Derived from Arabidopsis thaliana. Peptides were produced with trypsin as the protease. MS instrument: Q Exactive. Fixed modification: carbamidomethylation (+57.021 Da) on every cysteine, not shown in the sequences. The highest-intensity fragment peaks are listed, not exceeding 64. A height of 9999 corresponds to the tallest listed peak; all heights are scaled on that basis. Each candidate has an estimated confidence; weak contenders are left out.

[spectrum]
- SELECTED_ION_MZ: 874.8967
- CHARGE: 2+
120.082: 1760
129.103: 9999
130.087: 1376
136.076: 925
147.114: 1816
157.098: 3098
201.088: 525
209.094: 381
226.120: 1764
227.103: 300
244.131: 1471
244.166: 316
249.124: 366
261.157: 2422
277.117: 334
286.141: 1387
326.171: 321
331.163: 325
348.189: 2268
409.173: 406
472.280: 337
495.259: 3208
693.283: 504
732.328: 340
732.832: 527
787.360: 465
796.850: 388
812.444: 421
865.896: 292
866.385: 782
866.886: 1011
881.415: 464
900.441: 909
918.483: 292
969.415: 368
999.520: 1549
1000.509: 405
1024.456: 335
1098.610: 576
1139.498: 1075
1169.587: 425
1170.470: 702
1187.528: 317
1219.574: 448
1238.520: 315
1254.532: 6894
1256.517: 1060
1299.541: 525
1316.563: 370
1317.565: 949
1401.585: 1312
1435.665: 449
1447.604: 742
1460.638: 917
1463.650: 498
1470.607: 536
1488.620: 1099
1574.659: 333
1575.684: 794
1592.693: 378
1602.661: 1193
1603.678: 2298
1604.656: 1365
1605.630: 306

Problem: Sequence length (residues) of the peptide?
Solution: 14 residues long.

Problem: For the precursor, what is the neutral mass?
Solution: Neutral mass = 2 × (m/z − 1.00728) = 1747.779 Da.

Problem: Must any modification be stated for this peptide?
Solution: No, there is none to report.

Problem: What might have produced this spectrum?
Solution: GVEFEYREEDFSNK (near certain)

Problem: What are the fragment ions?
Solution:
120.082,imm. F
129.103,a2
130.087,y1-NH3
136.076,imm. Y
147.114,y1
157.098,b2
244.131,y2-NH3
249.124,int. EF-CO
261.157,y2
277.117,int. EF
286.141,b3
331.163,y3-NH3
348.189,y3
495.259,y4
732.328,y11++
732.832,y11++ 13C
796.850,y12++
865.896,prec-H2O++
866.385,prec-NH3++
866.886,prec-NH3++ 13C
881.415,b7
1139.498,b9
1187.528,y9
1254.532,b10
1299.541,y10-NH3
1316.563,y10
1401.585,b11
1460.638,a12
1463.650,y11
1470.607,b12-H2O
1488.620,b12
1575.684,y12-NH3
1592.693,y12
1602.661,b13
1603.678,b13 13C

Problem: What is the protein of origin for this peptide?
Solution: Glutathione S-transferase U20 (GSTU20, Q8L7C9), residues 27 to 40; it is shared, with other genes numbering 1.

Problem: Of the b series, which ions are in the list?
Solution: b2, b3, b7, b9, b10, b11, b12 and b13.